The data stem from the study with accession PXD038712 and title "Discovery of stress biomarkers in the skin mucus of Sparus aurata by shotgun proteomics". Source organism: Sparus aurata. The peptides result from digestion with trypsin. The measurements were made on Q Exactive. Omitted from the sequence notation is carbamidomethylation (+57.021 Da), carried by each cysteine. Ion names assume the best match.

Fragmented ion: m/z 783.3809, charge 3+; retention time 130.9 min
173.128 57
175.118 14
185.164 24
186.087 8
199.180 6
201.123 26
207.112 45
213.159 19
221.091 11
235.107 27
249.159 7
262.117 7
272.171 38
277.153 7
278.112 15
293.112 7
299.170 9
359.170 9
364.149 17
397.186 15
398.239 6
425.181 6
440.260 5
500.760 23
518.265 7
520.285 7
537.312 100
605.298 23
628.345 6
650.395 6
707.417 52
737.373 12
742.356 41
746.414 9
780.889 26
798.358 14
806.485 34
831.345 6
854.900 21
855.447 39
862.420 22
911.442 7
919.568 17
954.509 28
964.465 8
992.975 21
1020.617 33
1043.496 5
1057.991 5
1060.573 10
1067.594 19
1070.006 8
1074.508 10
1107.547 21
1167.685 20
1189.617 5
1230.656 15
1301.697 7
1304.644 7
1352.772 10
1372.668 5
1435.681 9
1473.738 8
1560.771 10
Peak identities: {"a2": 173.128, "y6": 742.356, "y7": 855.447, "y8": 954.509, "b2": 201.123, "y14^2": 780.889, "y5": 605.298, "y15^2": 862.420, "y18^2": 992.975, "y9": 1067.594, "YGG internal": 278.112, "y10": 1230.656, "y1": 175.118, "y13^2": 737.373, "y14": 1560.771, "y19^2": 1074.508, "y17^2": 964.465, "y13": 1473.738, "GGF internal": 262.117, "y11": 1301.697, "y4": 518.265, "YGGF internal": 425.181}
Candidates, best first:
- SLYGGFYSGDAYLVLHSTQNR [99%]
PTMs: none | Mass error: -1.0 ppm | Protein's organism: Sparus aurata | Precursor neutral mass: 2347.121 Da | Residues whose order the peaks leave open: S1-L2, G5-F6, G9-D10, T18-N20